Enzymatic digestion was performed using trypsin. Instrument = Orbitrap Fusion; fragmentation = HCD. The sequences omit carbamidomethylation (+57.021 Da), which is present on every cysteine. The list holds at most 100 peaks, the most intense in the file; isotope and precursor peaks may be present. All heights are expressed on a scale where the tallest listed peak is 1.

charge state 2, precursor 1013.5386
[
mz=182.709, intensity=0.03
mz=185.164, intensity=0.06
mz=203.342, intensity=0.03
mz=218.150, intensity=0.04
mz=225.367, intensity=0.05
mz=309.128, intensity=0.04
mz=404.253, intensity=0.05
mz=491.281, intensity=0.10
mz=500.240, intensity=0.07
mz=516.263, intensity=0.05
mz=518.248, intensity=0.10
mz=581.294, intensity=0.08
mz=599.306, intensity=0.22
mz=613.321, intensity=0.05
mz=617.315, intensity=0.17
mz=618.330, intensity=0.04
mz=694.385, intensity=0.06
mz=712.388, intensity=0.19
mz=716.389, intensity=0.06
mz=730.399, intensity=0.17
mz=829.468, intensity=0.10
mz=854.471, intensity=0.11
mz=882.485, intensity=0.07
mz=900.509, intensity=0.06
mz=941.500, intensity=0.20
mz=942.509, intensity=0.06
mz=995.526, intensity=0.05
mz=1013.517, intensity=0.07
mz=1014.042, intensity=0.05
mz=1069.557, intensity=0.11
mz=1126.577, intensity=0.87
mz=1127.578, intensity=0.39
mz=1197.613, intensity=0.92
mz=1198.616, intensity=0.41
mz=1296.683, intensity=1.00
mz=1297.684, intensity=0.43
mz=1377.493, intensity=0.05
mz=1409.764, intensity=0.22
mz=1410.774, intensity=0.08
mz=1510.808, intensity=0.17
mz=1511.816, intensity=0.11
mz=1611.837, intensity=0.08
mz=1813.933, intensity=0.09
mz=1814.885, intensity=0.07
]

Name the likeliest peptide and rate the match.
* IVSN(+0.98)TTIVAGQSSYLSSVAK (90%)

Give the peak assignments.
185.164 a2+; 218.150 y2+; 404.253 y4+; 491.281 y5+; 516.263 b5+; 599.306 y12++; 617.315 b6+; 712.388 b7-H2O+; 730.399 b7+; 829.468 b8+; 854.471 y8+; 882.485 b9-H2O+; 900.509 b9+; 941.500 y9+; 942.509 y9+ isotope; 1069.557 y10+; 1126.577 y11+; 1127.578 y11+ isotope; 1197.613 y12+; 1198.616 y12+ isotope; 1296.683 y13+; 1297.684 y13+ isotope; 1409.764 y14+; 1410.774 y14+ isotope; 1510.808 y15+; 1511.816 y15+ isotope; 1611.837 y16+; 1813.933 y18+

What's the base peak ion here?
At m/z 1296.683: y13+, corresponding to the last 13 residues (VAGQSSYLSSVAK), charge 1+.

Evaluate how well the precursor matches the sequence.
We calculate m/z 1013.5388, so the error is -0.2 ppm.